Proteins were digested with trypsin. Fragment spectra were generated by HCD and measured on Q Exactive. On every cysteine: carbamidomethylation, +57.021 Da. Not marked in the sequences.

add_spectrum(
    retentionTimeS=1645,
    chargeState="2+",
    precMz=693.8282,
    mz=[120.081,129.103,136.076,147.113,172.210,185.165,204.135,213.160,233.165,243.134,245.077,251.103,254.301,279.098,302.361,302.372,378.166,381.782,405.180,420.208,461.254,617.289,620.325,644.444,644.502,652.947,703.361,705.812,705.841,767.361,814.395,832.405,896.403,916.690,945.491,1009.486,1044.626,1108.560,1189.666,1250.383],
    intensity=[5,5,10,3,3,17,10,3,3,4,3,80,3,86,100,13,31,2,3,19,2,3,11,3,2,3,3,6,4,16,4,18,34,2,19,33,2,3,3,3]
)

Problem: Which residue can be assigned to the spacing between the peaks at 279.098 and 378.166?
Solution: They sit 99.068 apart, and that matches valine (V) (residue mass 99.068).

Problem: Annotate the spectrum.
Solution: 147.113: y1+ +K | 204.135: y2+ +G | 420.208: y4+ +SE | 620.325: y6+ +SL | 767.361: y7+ +M(ox) | 896.403: y8+ +E | 1009.486: y9+ +I | 1108.560: y10+ +V | 279.098: b2+ +DY | 378.166: b3+ +V | 129.103: y1-H2O+ | 703.361: y7-CH4SO+ | 832.405: y8-CH4SO+ | 945.491: y9-CH4SO+ | 251.103: a2+ | 185.165: int VI-CO | 213.160: int VI | 243.134: int IE | 136.076: immonium Y

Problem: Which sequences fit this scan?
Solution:
#1 DYVIEM(ox)SLSEGK (99%)

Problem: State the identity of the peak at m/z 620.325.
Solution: That's y6+ at m/z 620.325, in other words the last 6 residues (SLSEGK), charge 1+.

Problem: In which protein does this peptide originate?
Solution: DUF945 domain-containing protein (JBK99_07375, A0A4V4P5E0), residues 467 to 478 (other genes whose proteins hold it: 6).